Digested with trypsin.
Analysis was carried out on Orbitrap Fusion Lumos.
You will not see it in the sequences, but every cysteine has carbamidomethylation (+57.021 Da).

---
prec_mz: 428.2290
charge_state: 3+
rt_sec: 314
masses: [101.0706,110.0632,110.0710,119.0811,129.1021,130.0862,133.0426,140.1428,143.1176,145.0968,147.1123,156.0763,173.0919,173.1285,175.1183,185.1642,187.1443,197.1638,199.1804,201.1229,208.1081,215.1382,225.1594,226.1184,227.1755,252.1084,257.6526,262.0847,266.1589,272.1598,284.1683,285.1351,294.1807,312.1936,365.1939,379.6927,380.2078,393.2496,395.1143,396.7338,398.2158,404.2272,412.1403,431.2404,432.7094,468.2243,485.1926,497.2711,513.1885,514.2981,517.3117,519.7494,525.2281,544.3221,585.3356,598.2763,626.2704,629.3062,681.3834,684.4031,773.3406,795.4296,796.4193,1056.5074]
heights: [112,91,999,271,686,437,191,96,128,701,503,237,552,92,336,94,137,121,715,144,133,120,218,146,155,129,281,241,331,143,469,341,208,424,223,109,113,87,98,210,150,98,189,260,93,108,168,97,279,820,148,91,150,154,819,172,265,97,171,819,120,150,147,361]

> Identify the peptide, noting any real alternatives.
ILTCNHIFHK, probability 99%

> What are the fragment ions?
110.0710,H immonium
129.1021,y1-H2O+
130.0862,y1-NH3+
133.0426,C(cam) immonium
147.1123,y1+
199.1804,a2+
227.1755,b2+
266.1589,y2-H2O+
284.1683,y2+
365.1939,int. NHI
398.2158,y6++
412.1403,int. CNH
431.2404,y3+
513.1885,int. TCNH
519.7494,y8-H2O++
525.2281,int. CNHI
544.3221,y4+
681.3834,y5+
795.4296,y6+
1056.5074,y8+

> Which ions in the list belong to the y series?
y1, y2, y3, y4, y5, y6 and y8.

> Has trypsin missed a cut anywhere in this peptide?
No, none.

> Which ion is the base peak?
m/z 110.0710 is due to H immonium, that is, the immonium ion of histidine.

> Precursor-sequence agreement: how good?
Calc. m/z 428.2290, error 0.0 ppm.